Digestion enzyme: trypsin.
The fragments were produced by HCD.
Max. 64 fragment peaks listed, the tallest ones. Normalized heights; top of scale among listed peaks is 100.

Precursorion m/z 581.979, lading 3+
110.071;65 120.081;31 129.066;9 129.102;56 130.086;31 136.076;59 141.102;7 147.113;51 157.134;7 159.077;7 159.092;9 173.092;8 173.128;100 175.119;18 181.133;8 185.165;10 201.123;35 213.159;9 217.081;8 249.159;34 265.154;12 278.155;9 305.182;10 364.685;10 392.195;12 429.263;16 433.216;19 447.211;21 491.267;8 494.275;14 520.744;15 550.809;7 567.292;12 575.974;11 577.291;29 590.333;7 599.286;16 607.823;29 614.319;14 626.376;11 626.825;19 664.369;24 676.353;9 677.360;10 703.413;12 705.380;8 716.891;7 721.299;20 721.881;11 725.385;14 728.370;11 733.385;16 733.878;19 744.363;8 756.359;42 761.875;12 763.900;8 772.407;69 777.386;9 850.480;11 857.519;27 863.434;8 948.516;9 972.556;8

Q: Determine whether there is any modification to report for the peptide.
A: Negative.

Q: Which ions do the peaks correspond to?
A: 129.102 -> y1-H2O, 130.086 -> y1-NH3, 147.113 -> y1, 173.128 -> a2, 201.123 -> b2, 305.182 -> y3, 429.263 -> y8^2+, 550.809 -> y10^2+, 575.974 -> p-H2O^3+, 607.823 -> y11^2+, 664.369 -> y12^2+, 721.881 -> y13^2+, 763.900 -> b14^2+, 772.407 -> y14^2+, 857.519 -> y8, 972.556 -> y9

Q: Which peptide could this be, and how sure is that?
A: SLTDLNQDPSRVLSAK (very strong, 99%)
Probably mixed in: FREWHHFLVVNMK (3+), giving 278.155 -> y2, 392.195 -> y3, 433.216 -> b3, 491.267 -> y4, 590.333 -> y5, 703.413 -> y6, 756.359 -> b5, 850.480 -> y7